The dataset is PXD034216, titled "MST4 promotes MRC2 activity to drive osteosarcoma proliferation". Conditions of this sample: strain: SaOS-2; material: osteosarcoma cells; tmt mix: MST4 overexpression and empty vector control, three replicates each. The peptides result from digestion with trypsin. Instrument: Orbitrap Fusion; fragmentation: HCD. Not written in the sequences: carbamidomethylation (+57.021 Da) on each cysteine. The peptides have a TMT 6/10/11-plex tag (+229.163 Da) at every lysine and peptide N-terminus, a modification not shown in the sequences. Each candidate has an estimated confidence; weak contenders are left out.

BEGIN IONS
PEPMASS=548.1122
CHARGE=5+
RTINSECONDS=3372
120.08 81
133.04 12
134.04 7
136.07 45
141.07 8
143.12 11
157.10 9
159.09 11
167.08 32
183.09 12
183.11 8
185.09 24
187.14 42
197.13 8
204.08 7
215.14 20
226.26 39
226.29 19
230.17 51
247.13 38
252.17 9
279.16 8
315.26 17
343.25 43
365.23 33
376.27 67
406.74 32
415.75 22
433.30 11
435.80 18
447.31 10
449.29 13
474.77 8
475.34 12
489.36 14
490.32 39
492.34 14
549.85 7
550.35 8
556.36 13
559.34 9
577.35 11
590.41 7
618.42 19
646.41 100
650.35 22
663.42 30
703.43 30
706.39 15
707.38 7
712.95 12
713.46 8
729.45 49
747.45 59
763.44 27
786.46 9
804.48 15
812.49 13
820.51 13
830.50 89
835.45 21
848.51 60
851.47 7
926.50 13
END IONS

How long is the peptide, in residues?
A total of 18 residues.

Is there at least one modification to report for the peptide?
No, nothing to report.

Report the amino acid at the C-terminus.
Lysine, written K.

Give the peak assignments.
376.27 y1; 435.80 y3^2; 492.34 y4^2; 549.85 y5^2; 663.42 y8^2; 712.95 y9^2; 343.25 b1; 577.35 b3; 706.39 b4; 559.34 b3-H2O; 315.26 a1; 120.08 immonium F; 133.04 immonium C(cam); 230.17 tag ion; 550.35 y5^2 iso1

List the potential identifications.
1. ISFEEFCAVVGGLDIHKK (prob. 98%)

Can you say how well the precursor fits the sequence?
Compared with the calculated m/z (548.1131), the error amounts to -1.6 ppm.

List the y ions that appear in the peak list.
y1, y3, y4, y5, y8 and y9.

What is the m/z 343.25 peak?
m/z 343.25, ion b1, the first residue (I), charge 1+.

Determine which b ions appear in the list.
b1, b3 and b4.